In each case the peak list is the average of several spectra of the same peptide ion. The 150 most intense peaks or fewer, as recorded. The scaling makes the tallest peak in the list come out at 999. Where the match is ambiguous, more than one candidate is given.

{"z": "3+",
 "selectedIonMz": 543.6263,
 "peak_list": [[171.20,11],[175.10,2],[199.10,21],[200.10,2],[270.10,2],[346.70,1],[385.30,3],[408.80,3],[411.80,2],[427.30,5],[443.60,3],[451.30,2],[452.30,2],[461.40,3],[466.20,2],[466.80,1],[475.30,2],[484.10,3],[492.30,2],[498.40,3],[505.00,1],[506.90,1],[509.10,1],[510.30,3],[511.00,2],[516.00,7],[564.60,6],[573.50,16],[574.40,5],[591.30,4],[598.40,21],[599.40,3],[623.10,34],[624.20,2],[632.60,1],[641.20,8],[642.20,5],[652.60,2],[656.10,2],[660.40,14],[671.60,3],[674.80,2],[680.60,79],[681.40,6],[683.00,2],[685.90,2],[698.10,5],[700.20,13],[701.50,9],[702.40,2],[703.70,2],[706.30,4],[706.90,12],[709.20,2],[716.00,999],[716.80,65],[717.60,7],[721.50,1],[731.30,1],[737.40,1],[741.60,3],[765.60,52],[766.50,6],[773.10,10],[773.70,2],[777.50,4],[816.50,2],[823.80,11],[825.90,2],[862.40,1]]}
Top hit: VVADVDTLDHLYLR, probability 90%
Calculated monoisotopic mass: 1627.8570 Da; Explained intensity: 78%; Backbone bonds with an ion: 4 of 13; Protein's organism: Escherichia coli
Peak assignments:
| m/z | ion |
|---|---|
| 716.00 | y12++ |
| 680.60 | y11++ |
| 765.60 | y13++ |
| 623.10 | y10++ |
| 199.10 | b2 |

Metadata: Taxon: Escherichia coli. Peptides were fragmented with CID. Fragments were measured at unit resolution, so match them within 0.5 m/z.